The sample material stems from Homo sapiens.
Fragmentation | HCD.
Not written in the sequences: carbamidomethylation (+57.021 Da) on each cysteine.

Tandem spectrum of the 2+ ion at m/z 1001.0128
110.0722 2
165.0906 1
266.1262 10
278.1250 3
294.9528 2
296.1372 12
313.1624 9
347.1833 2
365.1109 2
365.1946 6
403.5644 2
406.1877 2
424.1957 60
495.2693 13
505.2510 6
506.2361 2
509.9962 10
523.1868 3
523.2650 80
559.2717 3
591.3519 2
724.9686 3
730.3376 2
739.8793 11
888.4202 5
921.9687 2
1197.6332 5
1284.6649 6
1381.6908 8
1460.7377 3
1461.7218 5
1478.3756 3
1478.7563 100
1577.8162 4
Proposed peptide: ASHQVPPSPLVSANGPGEEK
Confidence in the match: very strong
Molecular formula: C86H137N25O30
Precursor error: +7.4 ppm
Protein: Homer protein homolog 3 (HOMER3, Q9NSC5)
Observed mass: 2000.011 Da
Residues the ladder does not order: A1-S2, P9-V11, S12-A13, N14-G15, P16-K20
Fragment matches: 110.0722 is immonium H, 266.1262 is internal-HQ, 278.1250 is b3-H2O, 296.1372 is b3, 365.1946 is internal-HQV, 406.1877 is b4-H2O, 424.1957 is b4, 495.2693 is a5, 505.2510 is b5-H2O, 506.2361 is b5-NH3, 523.2650 is b5, 559.2717 is y5, 591.3519 is internal-PPSPLV, 730.3376 is y7, 739.8793 is y15^2, 888.4202 is y9, 921.9687 is y18^2, 1197.6332 is y12, 1284.6649 is y13, 1381.6908 is y14, 1460.7377 is y15-H2O, 1461.7218 is y15-NH3, 1478.7563 is y15, 1577.8162 is y16